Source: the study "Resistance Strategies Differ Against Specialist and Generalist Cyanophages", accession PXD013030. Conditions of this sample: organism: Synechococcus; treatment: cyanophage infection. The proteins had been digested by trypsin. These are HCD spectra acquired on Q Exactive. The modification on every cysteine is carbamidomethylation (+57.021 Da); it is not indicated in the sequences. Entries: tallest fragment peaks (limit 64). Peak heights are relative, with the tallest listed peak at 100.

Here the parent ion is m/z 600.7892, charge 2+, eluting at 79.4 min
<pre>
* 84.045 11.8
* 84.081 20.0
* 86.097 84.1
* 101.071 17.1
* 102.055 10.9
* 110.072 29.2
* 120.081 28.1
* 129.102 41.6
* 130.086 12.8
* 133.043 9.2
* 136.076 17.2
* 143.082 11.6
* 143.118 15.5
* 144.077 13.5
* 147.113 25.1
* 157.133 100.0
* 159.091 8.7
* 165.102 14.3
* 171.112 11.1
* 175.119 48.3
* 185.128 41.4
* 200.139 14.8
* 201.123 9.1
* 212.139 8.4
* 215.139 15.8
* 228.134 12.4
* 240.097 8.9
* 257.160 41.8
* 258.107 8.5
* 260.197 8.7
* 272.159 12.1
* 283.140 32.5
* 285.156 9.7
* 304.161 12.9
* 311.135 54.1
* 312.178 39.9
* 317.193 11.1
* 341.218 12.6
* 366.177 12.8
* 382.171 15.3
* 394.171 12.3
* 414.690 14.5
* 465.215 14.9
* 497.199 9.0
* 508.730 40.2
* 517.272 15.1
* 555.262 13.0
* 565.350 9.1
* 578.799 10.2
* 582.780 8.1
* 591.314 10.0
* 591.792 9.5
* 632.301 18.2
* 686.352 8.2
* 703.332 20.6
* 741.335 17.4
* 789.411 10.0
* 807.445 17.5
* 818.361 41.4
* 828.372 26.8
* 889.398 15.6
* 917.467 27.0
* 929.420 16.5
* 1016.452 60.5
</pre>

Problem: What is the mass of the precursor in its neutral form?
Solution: Mass (neutral) 1199.564 Da, computed as (m/z − 1.00728) × 2.

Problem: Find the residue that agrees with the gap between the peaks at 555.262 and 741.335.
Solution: The step is 186.073; tryptophan (W) has residue mass 186.079 and matches it.

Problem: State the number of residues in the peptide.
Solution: 10 residues in total.

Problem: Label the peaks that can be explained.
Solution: 175.119 -> y1 +R | 312.178 -> y2 +H | 555.262 -> y4 +QD | 741.335 -> y5 +W | 828.372 -> y6 +S | 414.690 -> y6²⁺ | 929.420 -> y7 +T | 465.215 -> y7²⁺ | 1016.452 -> y8 +S | 508.730 -> y8²⁺ | 185.128 -> b2 +AI | 272.159 -> b3 +S | 889.398 -> b8 | 157.133 -> a2 | 201.123 -> int IS | 84.045 -> immonium Q-NH3 | 86.097 -> immonium L/I | 101.071 -> immonium Q | 110.072 -> immonium H | 159.091 -> immonium W

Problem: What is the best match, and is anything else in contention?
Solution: AISTSWQDHR
Chance of being right: 99%

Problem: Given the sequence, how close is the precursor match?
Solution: Calculated m/z 600.7914 implies an error of -3.7 ppm.